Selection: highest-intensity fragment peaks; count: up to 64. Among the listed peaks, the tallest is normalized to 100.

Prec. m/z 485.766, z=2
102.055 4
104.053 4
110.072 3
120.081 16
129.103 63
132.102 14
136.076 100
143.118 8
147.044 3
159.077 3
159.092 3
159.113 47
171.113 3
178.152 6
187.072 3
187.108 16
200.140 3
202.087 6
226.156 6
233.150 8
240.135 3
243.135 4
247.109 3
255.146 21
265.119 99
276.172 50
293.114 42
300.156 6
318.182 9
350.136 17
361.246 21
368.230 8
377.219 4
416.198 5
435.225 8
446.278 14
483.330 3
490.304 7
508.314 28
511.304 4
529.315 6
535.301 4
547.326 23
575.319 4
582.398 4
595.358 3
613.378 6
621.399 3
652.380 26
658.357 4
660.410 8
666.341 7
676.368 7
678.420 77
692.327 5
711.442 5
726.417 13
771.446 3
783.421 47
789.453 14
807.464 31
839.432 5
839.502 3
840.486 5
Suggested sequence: YEGIFKTL, 0.99
Peak identities:
  102.055 imm. E
  120.081 imm. F
  132.102 y1+
  136.076 imm. Y
  143.118 int GI-CO
  159.077 int EG-CO
  171.113 int GI
  187.072 int EG
  233.150 y2+
  265.119 a2+
  276.172 int FK
  293.114 b2+
  300.156 int EGI
  318.182 int GIF
  350.136 b3+
  361.246 y3+
  377.219 int FKT
  446.278 int GIFK
  490.304 y4-H2O+
  508.314 y4+
  621.399 y5+
  660.410 y6-H2O+
  678.420 y6+
  789.453 y7-H2O+
  807.464 y7+
  839.432 b7+

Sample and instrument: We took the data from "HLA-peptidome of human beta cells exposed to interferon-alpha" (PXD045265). The sample originates from Homo sapiens. Recorded for this sample: strain: ECN90 beta-cell line; material: pancreatic beta cells; treatment: interferon-alpha; fraction: odd HPLC fractions pool. The peptides were not produced by a protease digestion step. The peptides were measured on Q Exactive HF.